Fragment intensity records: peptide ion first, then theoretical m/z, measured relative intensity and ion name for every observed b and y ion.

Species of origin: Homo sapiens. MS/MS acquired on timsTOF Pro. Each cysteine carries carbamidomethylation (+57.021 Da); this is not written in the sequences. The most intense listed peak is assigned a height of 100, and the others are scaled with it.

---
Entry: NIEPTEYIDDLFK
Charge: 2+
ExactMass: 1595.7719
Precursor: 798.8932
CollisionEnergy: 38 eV
mz: [228.134, 357.177, 454.230, 522.292, 637.319, 750.403, 913.467, 960.467, 1042.509, 1240.610]
intensity: [100, 98, 68, 91, 74, 45, 57, 46, 52, 58]
label: ["b2+", "b3+", "b4+", "y4+", "y5+", "y6+", "y7+", "b8+", "y8+", "y10+"]

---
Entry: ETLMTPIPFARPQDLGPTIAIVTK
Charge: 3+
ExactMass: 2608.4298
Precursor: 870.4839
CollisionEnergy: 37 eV
mz: [344.182, 421.771, 475.222, 531.350, 576.270, 786.407, 790.462, 912.523, 1012.640, 1017.591, 1068.115, 1133.635]
intensity: [73, 51, 16, 65, 43, 17, 67, 83, 9, 50, 51, 100]
label: ["b3+", "y8++", "b4+", "y5+", "b5+", "b7+", "y15++", "y17++", "y10+", "y19++", "y20++", "y21++"]

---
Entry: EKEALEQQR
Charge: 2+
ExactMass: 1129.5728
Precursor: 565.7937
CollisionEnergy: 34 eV
mz: [387.187, 560.279, 700.351, 744.400, 873.442]
intensity: [100, 74, 52, 46, 58]
label: ["b3+", "y4+", "b6+", "y6+", "y7+"]